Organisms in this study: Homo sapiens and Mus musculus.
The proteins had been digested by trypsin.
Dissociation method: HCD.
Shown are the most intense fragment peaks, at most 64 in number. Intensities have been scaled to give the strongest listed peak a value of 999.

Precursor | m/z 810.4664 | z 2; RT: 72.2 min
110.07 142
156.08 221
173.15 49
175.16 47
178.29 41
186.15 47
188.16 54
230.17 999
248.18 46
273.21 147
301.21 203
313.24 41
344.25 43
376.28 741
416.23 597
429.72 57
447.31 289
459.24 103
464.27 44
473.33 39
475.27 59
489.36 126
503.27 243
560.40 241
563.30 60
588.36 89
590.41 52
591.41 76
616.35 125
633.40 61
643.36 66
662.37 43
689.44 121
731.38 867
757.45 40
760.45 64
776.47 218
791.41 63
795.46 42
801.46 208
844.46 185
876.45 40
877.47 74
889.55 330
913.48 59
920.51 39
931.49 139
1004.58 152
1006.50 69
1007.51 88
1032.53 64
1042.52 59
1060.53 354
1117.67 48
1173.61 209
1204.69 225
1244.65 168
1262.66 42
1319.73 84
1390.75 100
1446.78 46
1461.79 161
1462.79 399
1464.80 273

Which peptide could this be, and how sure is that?
(+229.16)-ADSLDLSELAK(+229.16)
Conf.: almost certain

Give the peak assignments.
230.17 [intact tag]; 273.21 [a1]; 301.21 [b1]; 376.28 [y1]; 416.23 [b2]; 447.31 [y2]; 475.27 [a3]; 503.27 [b3]; 560.40 [y3]; 588.36 [a4]; 616.35 [b4]; 689.44 [y4]; 731.38 [b5]; 776.47 [y5]; 801.46 [precursor-H2O++]; 844.46 [b6]; 889.55 [y6]; 913.48 [b7-H2O]; 931.49 [b7]; 1004.58 [y7]; 1042.52 [b8-H2O]; 1060.53 [b8]; 1117.67 [y8]; 1173.61 [b9]; 1204.69 [y9]; 1244.65 [b10]; 1319.73 [y10]

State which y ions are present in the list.
y1, y2, y3, y4, y5, y6, y7, y8, y9 and y10.

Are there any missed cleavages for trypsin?
None.

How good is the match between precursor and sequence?
Calculated m/z: 810.4665; error: -0.1 ppm.